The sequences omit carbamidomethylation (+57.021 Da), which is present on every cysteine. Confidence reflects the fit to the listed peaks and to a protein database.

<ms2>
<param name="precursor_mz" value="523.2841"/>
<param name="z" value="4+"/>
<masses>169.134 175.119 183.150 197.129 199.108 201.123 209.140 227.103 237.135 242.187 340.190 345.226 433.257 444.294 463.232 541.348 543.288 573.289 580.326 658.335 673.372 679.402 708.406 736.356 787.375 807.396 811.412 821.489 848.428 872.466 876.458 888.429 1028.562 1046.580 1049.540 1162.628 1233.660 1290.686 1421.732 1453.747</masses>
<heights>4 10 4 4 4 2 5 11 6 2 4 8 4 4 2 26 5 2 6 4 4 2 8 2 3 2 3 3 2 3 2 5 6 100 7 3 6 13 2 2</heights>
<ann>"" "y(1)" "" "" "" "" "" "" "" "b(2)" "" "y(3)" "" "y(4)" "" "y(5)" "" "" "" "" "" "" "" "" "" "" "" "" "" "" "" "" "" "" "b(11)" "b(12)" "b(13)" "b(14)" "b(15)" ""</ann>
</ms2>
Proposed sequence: LKAEAEGGGVHLAGMQPVVAR
ID confidence: high
Could also be: -
Formula: C90H152N28O27S
Theoretical neutral mass: 2089.1102 Da
Error: -1.4 ppm
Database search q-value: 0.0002
Species: Streptomyces rimosus
Stretches of unproven order: L1-K2, A3-H11, V19-A20

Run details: The sample was prepared from Streptomyces rimosus subsp. rimosus. Sample conditions: material: cells. Digestion of the proteins employed trypsin. Spectrometer: Q Exactive HF. Fragment peaks have been charge-reduced to 1+ wherever their charge could be determined.